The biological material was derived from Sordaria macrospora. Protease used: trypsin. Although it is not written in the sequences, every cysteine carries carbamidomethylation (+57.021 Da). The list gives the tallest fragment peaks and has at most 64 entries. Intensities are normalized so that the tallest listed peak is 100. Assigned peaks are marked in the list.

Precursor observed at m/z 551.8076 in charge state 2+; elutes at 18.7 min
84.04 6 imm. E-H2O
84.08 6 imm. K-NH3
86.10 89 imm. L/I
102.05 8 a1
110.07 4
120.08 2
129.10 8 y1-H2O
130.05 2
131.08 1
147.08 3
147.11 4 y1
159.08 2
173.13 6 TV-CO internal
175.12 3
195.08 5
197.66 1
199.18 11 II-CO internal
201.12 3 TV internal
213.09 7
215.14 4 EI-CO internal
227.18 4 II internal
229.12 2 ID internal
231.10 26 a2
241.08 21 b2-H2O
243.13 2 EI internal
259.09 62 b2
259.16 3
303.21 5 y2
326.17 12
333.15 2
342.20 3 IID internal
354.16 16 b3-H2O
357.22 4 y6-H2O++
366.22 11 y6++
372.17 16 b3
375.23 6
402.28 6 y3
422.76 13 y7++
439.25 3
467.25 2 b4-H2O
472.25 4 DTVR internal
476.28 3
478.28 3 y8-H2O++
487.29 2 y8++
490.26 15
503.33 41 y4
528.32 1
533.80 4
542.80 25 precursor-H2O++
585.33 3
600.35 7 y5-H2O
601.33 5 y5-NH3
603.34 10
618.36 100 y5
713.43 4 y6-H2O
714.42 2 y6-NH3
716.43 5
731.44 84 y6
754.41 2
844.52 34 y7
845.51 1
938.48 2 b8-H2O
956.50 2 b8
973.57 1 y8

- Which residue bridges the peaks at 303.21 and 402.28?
  A gap of 99.07 fits valine (V), residue mass 99.07.

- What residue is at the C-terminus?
  K, lysine.

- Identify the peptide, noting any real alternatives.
  EEIIDTVRK - near certain, 99%

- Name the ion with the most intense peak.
  m/z 618.36 is labelled y5, which refers to the last 5 residues (DTVRK), charge 1+.

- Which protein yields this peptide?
  AMP-activated protein kinase glycogen-binding domain-containing protein (SMACR_07073, A0A8S8ZLW7), residues 1059 to 1067.

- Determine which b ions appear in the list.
  b2, b3 and b8.